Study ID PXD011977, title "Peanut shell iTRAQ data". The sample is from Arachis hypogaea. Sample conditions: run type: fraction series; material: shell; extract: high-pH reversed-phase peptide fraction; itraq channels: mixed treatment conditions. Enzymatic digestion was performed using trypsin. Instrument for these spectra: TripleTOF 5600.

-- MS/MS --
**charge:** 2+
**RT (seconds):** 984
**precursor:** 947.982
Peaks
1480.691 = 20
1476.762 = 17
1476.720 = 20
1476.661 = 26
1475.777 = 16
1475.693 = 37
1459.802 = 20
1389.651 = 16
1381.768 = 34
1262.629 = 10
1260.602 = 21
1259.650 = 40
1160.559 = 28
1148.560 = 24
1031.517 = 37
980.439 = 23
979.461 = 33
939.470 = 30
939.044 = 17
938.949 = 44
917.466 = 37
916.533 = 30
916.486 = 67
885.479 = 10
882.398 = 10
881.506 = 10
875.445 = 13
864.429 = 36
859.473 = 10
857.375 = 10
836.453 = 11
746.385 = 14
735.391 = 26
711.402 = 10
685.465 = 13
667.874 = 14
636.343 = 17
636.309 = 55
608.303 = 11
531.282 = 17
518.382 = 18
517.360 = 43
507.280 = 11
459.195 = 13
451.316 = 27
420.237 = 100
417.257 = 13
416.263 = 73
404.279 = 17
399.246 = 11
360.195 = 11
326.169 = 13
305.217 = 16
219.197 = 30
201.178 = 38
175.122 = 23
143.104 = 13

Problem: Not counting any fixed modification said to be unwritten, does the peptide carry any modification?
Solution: Yes. To be listed: an iTRAQ 8-plex tag on the N-terminus.

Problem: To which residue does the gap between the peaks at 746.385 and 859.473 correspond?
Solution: Here the gap is 113.088, a match for leucine or isoleucine (L/I) with its residue mass of 113.084.

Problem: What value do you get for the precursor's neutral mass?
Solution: Evaluating 2 × (m/z − 1.00728) gives 1893.949 Da.

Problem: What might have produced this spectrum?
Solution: (+304.21)-DSEVEDGLTNDQLR 99%

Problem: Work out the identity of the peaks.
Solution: 175.12 = y1, 416.26 = y3, 531.28 = y4, 746.39 = y6, 859.47 = y7, 916.49 = y8, 1031.52 = y9, 1160.56 = y10, 1475.69 = y13, 420.24 = b1, 507.28 = b2, 636.31 = b3, 735.39 = b4, 864.43 = b5, 979.46 = b6, 938.95 = precursor-H2O(2+), 939.47 = precursor-NH3(2+)

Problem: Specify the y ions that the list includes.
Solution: y1, y3, y4, y6, y7, y8, y9, y10 and y13.

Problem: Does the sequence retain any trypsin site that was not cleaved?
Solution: No site was missed.

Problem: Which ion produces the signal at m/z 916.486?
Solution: It is y8 at m/z 916.486: the last 8 residues (GLTNDQLR), charge 1+.